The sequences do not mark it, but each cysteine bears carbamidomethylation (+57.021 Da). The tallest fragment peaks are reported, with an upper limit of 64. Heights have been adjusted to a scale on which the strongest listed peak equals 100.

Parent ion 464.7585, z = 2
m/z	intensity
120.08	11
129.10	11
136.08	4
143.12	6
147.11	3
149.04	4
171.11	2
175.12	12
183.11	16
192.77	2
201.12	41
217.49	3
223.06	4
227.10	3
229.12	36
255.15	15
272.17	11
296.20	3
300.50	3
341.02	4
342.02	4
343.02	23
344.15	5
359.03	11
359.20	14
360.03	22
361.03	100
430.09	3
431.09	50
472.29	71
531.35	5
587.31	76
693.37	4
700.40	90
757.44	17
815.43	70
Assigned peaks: 175.12 -> y1 +R; 272.17 -> y2 +P; 359.20 -> y3 +S; 472.29 -> y4 +L; 587.31 -> y5 +D; 700.40 -> y6 +L; 815.43 -> y7 +D; 229.12 -> b2 +LD; 255.15 -> y2-NH3; 201.12 -> a2; 344.15 -> DLD internal
Suggested sequence: LDLDLSPR
Match probability: 99%
PTMs: none
Molecular formula: C40H69N11O14
Calculated mass: 927.5025 Da
Intensity explained: 58%
Bonds covered: 7 of 7
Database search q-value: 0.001
Protein match: BRD4-interacting chromatin-remodeling complex-associated protein isoform X1 (LOC113491872, A0A7E5V9A2)
Neutral mass: 927.502 Da
Order taken from the database: none

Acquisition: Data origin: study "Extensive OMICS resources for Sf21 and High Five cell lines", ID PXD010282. Organisms in this study: Spodoptera frugiperda and Trichoplusia ni. Experimental condition: strain: High Five; material: cells; extract: tryptic peptides, high pH reversed-phase prefractionated; method: MaxQuant Andromeda peak list, HCD FTMS. Cleavage enzyme: trypsin. Multiply charged fragments may be listed at their singly charged m/z, since the data were charge-deconvoluted.